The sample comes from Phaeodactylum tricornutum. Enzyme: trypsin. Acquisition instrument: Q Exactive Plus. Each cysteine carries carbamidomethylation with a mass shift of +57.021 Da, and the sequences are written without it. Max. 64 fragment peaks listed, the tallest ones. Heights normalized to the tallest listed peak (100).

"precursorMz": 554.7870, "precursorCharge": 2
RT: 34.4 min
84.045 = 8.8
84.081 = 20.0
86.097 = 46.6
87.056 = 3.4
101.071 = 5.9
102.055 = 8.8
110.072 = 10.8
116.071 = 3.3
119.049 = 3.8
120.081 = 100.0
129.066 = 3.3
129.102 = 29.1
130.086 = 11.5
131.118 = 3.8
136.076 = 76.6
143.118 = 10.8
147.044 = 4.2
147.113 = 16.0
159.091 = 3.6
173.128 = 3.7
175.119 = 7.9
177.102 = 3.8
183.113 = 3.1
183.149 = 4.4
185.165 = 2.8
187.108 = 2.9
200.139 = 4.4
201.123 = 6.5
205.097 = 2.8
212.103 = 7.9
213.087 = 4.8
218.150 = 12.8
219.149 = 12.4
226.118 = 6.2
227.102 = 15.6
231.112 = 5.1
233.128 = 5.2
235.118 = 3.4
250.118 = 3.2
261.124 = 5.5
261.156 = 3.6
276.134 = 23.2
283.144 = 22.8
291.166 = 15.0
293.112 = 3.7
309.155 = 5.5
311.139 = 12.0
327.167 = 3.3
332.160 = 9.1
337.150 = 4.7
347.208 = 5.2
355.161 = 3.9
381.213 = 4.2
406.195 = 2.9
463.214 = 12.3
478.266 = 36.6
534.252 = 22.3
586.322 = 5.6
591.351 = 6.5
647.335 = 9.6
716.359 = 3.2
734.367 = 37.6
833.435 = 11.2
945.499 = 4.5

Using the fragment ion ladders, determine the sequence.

The neutral mass calculated from the precursor m/z 554.7870 and charge 2+ is 1107.559 Da.

y ions read from the C-terminal end; the starting point is water plus a proton (19.018):
y1 147.113: +128.095 = K
y3 291.166: +144.053 = a gap that may be G + S (this step gives no order)
y4 406.195: +115.029 = D
y5 463.214: +57.019 = G
y6 534.252: +71.038 = A
y7 647.335: +113.083 = L/I
y8 734.367: +87.032 = S
y9 833.435: +99.068 = V
Gap between the last y ion and the whole peptide (MH+): 275.13 = a gap that may be F + Q, or K + M(+15.99) (this step gives no order)

b series, read from the N-terminus, beginning at a proton (1.007):
b ion 129.066: +128.059 = a gap that may be Q, or A + G (this step gives no order)
b ion 276.134: +147.068 = F

Together the steps give {128.059}FVSLAGD{144.053}K, with each open stretch written as its mass. L is written for L/I.

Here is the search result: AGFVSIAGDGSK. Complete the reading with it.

128.059: AG, 128.059 by calculation
144.053: GS, 144.053 by calculation
Calculated mass 1107.556 Da; observed 1107.559 Da.

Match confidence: 0.99
Peak annotations:
84.081  immonium K-NH3
86.097  immonium L/I
101.071  a2
120.081  immonium F
129.066  b2
129.102  y1-H2O
130.086  y1-NH3
147.113  y1
173.128  SI-CO internal
177.102  GF-CO internal
183.113  SI-H2O internal
187.108  VS internal
201.123  SI internal
205.097  GF internal
276.134  b3
291.166  y3
406.195  y4
463.214  y5
534.252  y6
647.335  y7
716.359  y8-H2O
734.367  y8
833.435  y9